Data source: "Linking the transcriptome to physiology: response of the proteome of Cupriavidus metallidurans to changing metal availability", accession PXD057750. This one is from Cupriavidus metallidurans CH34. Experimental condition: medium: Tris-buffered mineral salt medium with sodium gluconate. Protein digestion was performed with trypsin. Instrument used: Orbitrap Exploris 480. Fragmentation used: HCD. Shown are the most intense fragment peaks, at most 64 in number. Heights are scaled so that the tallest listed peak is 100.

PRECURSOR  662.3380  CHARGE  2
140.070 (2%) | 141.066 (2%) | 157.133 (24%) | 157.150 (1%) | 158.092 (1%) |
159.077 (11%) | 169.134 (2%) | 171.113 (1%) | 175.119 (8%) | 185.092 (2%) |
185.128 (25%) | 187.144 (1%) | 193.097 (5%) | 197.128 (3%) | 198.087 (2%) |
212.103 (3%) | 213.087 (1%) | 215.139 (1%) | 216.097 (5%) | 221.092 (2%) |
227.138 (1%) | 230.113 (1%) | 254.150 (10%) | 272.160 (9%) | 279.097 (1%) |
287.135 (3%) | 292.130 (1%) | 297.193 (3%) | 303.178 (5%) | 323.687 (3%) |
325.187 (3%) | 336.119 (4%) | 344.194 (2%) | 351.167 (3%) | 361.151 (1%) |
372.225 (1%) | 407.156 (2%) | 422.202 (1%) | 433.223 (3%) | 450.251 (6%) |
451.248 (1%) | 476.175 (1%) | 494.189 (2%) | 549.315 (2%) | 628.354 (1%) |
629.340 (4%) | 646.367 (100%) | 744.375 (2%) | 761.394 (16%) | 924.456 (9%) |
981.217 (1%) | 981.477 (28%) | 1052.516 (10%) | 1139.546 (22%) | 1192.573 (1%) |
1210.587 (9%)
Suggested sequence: IASAGYDPVFGAR (prob. 99%)
Error: -0.3 ppm
Intensity explained: 94%
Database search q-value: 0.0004
Source protein: Chaperone protein ClpB (clpB, Q1LLY8)
Species: Cupriavidus metallidurans
Fragment annotation:
int(AS-H2O) 141.066
a2 157.133
y1-NH3 158.092
int(AS) 159.077
int(PV-CO) 169.134
y1 175.119
int(DP-CO) 185.092
b2 185.128
int(GY-CO) 193.097
int(PV) 197.128
int(SAG-H2O) 198.087
int(ASA-H2O) 212.103
int(DP) 213.087
int(SAG) 216.097
int(GY) 221.092
int(ASA) 230.113
b3-H2O 254.150
b3 272.160
int(YD) 279.097
int(ASAG) 287.135
int(AGY) 292.130
y3 303.178
y6^2 323.687
b4-H2O 325.187
int(GYD) 336.119
int(PVF) 344.194
int(AGYD) 407.156
y4-NH3 433.223
y4 450.251
y5 549.315
y6-NH3 629.340
y6 646.367
y7-NH3 744.375
y7 761.394
y8 924.456
y9 981.477
y10 1052.516
y11 1139.546
y12-H2O 1192.573
y12 1210.587